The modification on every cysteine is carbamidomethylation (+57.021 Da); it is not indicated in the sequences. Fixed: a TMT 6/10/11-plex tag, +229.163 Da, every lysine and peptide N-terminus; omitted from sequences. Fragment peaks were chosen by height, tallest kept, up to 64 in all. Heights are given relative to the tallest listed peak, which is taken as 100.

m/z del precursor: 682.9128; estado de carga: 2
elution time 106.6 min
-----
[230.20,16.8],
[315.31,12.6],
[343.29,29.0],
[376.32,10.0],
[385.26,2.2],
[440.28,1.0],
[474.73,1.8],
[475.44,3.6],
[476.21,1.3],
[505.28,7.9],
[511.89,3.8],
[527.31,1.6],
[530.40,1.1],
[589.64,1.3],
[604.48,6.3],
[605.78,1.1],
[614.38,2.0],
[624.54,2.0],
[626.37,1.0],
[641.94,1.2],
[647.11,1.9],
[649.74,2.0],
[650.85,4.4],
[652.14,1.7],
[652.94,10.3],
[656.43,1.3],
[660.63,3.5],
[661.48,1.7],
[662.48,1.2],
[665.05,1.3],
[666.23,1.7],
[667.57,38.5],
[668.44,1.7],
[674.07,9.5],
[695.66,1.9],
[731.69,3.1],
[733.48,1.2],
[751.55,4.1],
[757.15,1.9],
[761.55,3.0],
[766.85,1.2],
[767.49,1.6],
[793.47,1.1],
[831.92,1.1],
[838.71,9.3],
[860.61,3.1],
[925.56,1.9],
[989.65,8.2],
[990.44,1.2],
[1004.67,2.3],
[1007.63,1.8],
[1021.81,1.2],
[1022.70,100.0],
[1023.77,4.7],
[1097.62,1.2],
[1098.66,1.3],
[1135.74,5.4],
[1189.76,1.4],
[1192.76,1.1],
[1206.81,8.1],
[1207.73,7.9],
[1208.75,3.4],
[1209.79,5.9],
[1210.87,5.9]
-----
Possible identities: {"LPSSFVEK": 0.99}
PTMs: only the fixed ones; Chemical formula: C58[13C]8H107N11[15N]2O17; Theoretical neutral mass: 1363.8117 Da; Organism: Homo sapiens; Observed mass: 1363.811 Da
What each peak is: 1022.70 [y7], 343.29 [b1], 315.31 [a1], 376.32 [y1], 674.07 [p-H2O(2+)], 838.71 [y5], 989.65 [b7], 505.28 [y2], 604.48 [y3], 1023.77 [y7 13C], 751.55 [y4], 511.89 [y7(2+)], 860.61 [b6], 761.55 [b5], 1004.67 [y7-H2O], 614.38 [b4]

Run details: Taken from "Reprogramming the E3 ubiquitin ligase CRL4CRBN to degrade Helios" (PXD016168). Source organism: Homo sapiens. Experimental condition: run type: fraction series; strain: Jurkat; material: cells; health: T-cell acute lymphoblastic leukemia cell line; time: 4 hours; tmt channels: vehicle (DMSO) x3, ALV1 1 µM, ALV2 1 µM; fraction: 18. Cleaved with trypsin. The fragmentation method was CID, and the measurements were made on Orbitrap Fusion Lumos. Fragments were measured at unit resolution, so match them within 0.5 m/z.